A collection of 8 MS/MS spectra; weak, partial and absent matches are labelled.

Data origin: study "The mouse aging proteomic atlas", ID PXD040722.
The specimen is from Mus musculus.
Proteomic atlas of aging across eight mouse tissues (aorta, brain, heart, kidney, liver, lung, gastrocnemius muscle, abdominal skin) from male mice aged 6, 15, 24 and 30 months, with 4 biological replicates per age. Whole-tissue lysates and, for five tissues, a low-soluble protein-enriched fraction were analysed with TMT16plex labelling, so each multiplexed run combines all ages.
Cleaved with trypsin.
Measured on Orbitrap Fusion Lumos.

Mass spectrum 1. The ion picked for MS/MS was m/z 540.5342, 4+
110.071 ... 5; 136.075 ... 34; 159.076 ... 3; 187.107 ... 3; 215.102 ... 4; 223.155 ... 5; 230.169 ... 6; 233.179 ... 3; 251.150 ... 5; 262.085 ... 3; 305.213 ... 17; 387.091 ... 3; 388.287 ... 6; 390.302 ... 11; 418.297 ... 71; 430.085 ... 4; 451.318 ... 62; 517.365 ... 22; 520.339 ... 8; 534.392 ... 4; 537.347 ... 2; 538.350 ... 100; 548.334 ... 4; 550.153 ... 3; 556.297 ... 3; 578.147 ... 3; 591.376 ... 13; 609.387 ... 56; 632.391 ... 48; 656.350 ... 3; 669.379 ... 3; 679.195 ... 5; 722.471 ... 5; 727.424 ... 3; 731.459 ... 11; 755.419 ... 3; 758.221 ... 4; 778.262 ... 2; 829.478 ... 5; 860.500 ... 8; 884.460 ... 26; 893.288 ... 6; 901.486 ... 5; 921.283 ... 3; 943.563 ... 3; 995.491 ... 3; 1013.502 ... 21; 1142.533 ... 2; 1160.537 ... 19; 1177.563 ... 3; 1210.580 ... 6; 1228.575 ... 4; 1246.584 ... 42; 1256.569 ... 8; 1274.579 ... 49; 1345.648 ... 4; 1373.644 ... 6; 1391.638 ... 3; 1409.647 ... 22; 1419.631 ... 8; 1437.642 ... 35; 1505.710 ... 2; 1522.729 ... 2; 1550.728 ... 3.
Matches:
  (+304.21)-LVDVEEM(+15.99)NYLASK(+304.21) with an aluminium ion in place of three protons (+23.958 Da); the site is not settled (fairly high)
Source protein: Long-chain-fatty-acid--CoA ligase 1 (Acsl1, P41216); Protein positions: 492-504; Observed mass: 2158.108 Da
Peaks accounted for: 538.350 [y2], 418.297 [b1], 451.318 [y1], 609.387 [y3], 1274.579 [b8], 632.391 [b3], 1246.584 [a8], 1437.642 [b9], 136.075 [imm(Y)], 517.365 [b2], 1409.647 [a9], 1013.502 [b6], 1160.537 [b7], 305.213 [cleaved tag], 591.376 [y3-H2O], 731.459 [b4], 390.302 [a1], 860.500 [b5], 520.339 [y2-H2O], 1419.631 [b9-H2O], 1256.569 [b8-H2O], 1210.580 [b8-CH4SO], 1373.644 [b9-CH4SO], 722.471 [y4], 430.085 [internal EE(+23.96)M(+15.99)], 215.102 [internal VD], 187.107 [internal VD-CO], 995.491 [b6-H2O], 1550.728 [b10], 578.147 [internal E(+23.96)M(+15.99)NY], 262.085 [internal M(+15.99)N], 159.076 [internal AS], 1522.729 [a10], 1142.533 [b7-H2O]

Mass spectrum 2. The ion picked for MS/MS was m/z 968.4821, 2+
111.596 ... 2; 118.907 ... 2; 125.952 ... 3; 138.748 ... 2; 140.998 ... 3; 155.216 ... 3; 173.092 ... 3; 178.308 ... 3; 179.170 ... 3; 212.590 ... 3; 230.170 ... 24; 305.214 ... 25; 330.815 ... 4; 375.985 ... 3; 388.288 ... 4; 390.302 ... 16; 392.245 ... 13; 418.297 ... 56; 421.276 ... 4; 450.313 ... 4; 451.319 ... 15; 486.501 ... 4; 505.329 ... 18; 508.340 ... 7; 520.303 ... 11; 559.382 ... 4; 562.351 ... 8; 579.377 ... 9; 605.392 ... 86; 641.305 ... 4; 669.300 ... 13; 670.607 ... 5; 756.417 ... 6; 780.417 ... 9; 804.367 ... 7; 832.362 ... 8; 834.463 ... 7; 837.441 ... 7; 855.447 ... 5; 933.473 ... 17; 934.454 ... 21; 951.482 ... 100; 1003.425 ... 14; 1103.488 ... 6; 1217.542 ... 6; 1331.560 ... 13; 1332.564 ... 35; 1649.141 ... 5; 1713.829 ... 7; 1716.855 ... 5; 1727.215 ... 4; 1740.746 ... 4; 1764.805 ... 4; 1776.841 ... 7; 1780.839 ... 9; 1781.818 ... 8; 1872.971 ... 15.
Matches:
  [+304.2071]-SQC[+45.9877]YGNVNDPGK[+304.2071] (fairly high)
Source protein: 2-oxoisovalerate dehydrogenase subunit alpha, mitochondrial (Bckdha, P50136); Protein positions: 173-184; Observed mass: 1934.950 Da
Peaks accounted for: 605.392 [y3], 305.214 [cleaved tag], 451.319 [y1], 1003.425 [b6], 392.245 [b1], 669.300 [b3], 1331.560 [b9], 520.303 [b2], 832.362 [b4], 834.463 [y5], 508.340 [y2], 804.367 [a4], 641.305 [a3]

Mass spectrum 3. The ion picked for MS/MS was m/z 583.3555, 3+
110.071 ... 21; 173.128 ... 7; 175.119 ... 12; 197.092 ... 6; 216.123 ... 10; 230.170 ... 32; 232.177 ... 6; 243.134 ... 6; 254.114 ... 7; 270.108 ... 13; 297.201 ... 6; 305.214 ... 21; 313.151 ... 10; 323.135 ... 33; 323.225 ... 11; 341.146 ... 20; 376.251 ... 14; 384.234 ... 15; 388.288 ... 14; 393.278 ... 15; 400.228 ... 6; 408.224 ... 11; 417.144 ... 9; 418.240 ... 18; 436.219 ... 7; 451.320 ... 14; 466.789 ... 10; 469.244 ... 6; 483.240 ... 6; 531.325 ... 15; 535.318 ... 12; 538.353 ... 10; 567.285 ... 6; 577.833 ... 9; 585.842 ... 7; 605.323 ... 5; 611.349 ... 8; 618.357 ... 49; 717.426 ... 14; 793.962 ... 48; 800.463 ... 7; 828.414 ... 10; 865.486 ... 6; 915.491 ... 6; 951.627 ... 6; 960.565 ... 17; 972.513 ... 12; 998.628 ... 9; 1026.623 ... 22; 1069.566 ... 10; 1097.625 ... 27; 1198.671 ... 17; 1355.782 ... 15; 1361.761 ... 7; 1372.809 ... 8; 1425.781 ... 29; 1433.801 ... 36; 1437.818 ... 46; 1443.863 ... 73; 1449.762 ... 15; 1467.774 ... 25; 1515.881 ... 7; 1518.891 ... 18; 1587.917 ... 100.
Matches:
  (+304.21)-AW(+31.99)K(+304.21)PSSK(+304.21) (low)
Observed mass: 1747.045 Da
Peaks accounted for: 1026.623 [b3], 305.214 [cleaved tag], 1355.782 [y6-NH3], 451.320 [y1], 376.251 [b1], 538.353 [y2], 998.628 [a3], 1372.809 [y6]

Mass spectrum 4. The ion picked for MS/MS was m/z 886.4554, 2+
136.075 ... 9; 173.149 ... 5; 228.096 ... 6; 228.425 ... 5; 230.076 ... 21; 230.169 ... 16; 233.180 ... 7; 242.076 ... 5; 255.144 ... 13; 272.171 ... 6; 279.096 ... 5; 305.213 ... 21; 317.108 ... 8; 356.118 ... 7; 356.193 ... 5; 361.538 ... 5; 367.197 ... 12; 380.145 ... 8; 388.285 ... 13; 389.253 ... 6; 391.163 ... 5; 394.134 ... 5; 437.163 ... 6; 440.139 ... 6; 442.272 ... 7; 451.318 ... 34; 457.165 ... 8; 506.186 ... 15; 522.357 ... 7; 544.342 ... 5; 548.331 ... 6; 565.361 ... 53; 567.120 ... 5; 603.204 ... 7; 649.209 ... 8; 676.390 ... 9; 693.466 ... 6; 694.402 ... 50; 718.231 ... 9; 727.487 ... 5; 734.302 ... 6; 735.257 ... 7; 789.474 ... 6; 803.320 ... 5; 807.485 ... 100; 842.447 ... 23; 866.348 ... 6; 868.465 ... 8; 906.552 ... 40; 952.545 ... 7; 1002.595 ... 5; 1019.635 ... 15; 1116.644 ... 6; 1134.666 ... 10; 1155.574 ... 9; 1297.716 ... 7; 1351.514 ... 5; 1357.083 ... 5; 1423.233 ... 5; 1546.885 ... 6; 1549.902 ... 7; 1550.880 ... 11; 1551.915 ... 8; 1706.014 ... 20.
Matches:
  NDSGTYDLVLENK(+304.21) (high)
Theoretical neutral mass: 1770.8960 Da; Source protein: Titin (Ttn, A2ASS6); Protein positions: 31989-32001; Observed mass: 1770.896 Da
Peaks accounted for: 807.485 [y4], 565.361 [y2], 694.402 [y3], 906.552 [y5], 451.318 [y1], 305.213 [cleaved tag], 230.076 [b2], 1019.635 [y6], 1134.666 [y7], 136.075 [imm(Y)], 676.390 [y3-H2O], 317.108 [b3], 380.145 [internal TYD], 457.165 [b5-H2O], 356.118 [b4-H2O], 1297.716 [y8], 735.257 [b7-H2O], 1116.644 [y7-H2O], 437.163 [internal GTYD], 789.474 [y4-H2O], 548.331 [y2-NH3], 866.348 [b8], 279.096 [internal YD]

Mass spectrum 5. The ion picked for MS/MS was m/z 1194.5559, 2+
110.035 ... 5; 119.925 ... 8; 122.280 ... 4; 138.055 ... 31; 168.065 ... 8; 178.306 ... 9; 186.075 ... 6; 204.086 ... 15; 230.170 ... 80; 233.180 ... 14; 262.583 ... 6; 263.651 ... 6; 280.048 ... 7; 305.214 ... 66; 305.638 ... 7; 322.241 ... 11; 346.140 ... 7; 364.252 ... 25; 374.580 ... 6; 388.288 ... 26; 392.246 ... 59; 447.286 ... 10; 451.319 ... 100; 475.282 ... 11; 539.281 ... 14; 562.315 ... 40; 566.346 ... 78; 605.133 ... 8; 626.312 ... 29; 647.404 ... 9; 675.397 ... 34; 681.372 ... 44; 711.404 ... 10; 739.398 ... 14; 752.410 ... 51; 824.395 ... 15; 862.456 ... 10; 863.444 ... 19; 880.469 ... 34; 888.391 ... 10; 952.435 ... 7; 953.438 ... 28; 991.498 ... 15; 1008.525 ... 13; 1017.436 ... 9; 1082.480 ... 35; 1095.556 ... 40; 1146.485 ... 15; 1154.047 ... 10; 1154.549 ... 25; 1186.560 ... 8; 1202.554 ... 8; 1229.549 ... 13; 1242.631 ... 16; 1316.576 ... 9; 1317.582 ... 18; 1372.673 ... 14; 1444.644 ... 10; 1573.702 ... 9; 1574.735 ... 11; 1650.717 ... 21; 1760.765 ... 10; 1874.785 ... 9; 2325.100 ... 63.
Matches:
  [+304.2071]-SM[+15.9949]SIC[+45.9877]EEFSQQADDK[+304.2071] (fairly high)
Source protein: Pregnancy zone protein (Pzp, Q61838); Protein positions: 282-296; Observed mass: 2387.097 Da
Peaks accounted for: 451.319 [y1], 566.346 [y2], 305.214 [cleaved tag], 392.246 [b1], 752.410 [y4], 681.372 [y3], 1095.556 [y7], 562.315 [b3-CH4SO], 1082.480 [b7-CH4SO], 675.397 [b4-CH4SO], 880.469 [y5], 626.312 [b3], 953.438 [b6-CH4SO], 364.252 [a1], 863.444 [y5-NH3], 1242.631 [y8], 991.498 [y6-NH3], 1146.485 [b7], 824.395 [b5-CH4SO], 739.398 [b4], 539.281 [b2], 1008.525 [y6], 1229.549 [b8-CH4SO], 475.282 [b2-CH4SO], 711.404 [a4], 888.391 [b5], 1444.644 [b10-CH4SO], 862.456 [y5-H2O], 1017.436 [b6], 1316.576 [b9-CH4SO]

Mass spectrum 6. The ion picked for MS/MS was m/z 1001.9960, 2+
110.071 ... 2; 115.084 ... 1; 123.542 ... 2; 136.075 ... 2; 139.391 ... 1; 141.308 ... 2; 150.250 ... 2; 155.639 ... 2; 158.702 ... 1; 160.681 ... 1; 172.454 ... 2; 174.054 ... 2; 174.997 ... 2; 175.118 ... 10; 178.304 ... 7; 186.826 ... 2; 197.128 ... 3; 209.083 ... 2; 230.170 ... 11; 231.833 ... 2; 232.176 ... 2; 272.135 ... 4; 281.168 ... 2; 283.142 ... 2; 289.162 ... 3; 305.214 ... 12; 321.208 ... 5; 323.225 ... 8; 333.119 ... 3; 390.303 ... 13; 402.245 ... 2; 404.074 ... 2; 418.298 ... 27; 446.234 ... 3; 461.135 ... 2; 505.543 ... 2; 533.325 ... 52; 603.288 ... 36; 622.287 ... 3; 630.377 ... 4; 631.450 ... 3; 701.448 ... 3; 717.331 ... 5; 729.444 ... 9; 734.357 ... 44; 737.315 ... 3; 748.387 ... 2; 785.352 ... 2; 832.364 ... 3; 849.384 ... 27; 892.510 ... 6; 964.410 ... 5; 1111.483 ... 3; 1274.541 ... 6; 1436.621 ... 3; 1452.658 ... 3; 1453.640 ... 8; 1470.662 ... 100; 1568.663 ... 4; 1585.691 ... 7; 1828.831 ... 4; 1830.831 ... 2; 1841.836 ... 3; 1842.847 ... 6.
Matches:
  (+304.21)-IDPVYFDDNW(+31.99)LNR (fairly high)
Theoretical neutral mass: 2001.9757 Da; Source protein: Protein Hook homolog 3 (Hook3, Q8BUK6); Protein positions: 48-60; Observed mass: 2001.977 Da
Peaks accounted for: 1470.662 [y11], 533.325 [b2], 734.357 [y5], 603.288 [y4-NH3], 849.384 [y6], 418.298 [b1], 390.303 [a1], 305.214 [cleaved tag], 175.118 [y1], 729.444 [b4], 1453.640 [y11-NH3], 1585.691 [y12], 1274.541 [y9], 892.510 [b5], 717.331 [y5-NH3], 964.410 [y7], 272.135 [y2-NH3], 630.377 [b3], 1568.663 [y12-NH3], 1452.658 [y11-H2O], 289.162 [y2], 1111.483 [y8], 333.119 [internal NW(+31.99)], 622.287 [internal PVYFD], 197.128 [internal PV], 701.448 [a4], 832.364 [y6-NH3], 737.315 [internal PVYFDD], 136.075 [imm(Y)], 402.245 [y3]

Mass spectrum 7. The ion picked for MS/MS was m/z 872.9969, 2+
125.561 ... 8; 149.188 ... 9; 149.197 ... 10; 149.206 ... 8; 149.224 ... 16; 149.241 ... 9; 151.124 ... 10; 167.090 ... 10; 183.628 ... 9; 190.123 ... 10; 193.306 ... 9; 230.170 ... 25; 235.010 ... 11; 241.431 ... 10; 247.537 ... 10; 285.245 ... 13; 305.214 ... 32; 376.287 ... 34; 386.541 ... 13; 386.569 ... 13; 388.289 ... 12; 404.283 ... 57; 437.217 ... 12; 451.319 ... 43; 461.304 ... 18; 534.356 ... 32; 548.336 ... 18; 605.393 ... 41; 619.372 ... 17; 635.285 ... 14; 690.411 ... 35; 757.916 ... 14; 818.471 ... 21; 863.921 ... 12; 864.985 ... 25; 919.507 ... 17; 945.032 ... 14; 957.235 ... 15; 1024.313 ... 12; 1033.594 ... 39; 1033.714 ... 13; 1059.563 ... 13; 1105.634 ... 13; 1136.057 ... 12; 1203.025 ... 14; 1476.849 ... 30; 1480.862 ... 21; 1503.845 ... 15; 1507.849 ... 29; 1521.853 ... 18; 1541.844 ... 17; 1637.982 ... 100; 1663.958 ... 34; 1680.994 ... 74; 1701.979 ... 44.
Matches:
  (+304.21)-VGSAAQ(+0.98)TRAM(+15.99)K(+304.21) (medium)
  (+304.21)-VGSAAQTRAM(+15.99)K(+304.21) with an M+1 precursor (very low)
The extra dalton could be deamidation or an isotope peak.
Source protein: ATP synthase F(1) complex subunit alpha, mitochondrial (Atp5f1a, Q03265); Protein positions: 417-427; Observed mass: 1743.979 Da
Peaks accounted for (best match): 404.283 [b1], 451.319 [y1], 605.393 [y3-CH4SO], 690.411 [b5], 376.287 [a1], 305.214 [cleaved tag], 534.356 [y2-CH4SO], 461.304 [b2], 548.336 [b3], 619.372 [b4]

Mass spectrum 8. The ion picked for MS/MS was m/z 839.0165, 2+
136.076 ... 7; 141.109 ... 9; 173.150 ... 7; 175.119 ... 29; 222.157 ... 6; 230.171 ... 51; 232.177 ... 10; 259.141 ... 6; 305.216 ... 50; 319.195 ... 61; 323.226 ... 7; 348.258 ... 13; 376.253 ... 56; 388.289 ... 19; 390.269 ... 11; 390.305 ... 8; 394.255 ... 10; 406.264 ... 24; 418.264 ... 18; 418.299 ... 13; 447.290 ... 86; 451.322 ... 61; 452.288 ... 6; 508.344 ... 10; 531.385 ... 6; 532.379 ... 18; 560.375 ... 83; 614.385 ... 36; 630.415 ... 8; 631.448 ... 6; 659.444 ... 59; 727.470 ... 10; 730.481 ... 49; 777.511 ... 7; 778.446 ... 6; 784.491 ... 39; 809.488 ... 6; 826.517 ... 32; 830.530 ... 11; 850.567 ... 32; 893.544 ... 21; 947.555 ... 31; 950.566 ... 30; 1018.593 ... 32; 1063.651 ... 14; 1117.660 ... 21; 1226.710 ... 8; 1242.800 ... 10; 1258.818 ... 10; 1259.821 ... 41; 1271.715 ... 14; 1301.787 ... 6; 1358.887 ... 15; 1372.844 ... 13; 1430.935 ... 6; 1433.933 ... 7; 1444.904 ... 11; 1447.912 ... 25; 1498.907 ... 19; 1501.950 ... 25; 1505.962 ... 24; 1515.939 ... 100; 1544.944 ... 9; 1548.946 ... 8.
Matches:
  (+304.21)-AAIVAYGLYK(+304.21) (high)
Theoretical neutral mass: 1676.0158 Da; Source protein: HIG1 domain family member 1A, mitochondrial (Higd1a, Q9JLR9); Protein positions: 38-47; Observed mass: 1676.018 Da
Peaks accounted for: 447.290 [b2], 560.375 [b3], 451.322 [y1], 659.444 [b4], 376.253 [b1], 305.216 [cleaved tag], 730.481 [b5], 784.491 [y4], 614.385 [y2], 1018.593 [y6], 947.555 [y5], 950.566 [b7], 1117.660 [y7], 893.544 [b6], 532.379 [a3], 1063.651 [b8], 348.258 [a1], 727.470 [y3], 1226.710 [b9], 136.076 [imm(Y)], 1301.787 [y9], 631.448 [a4]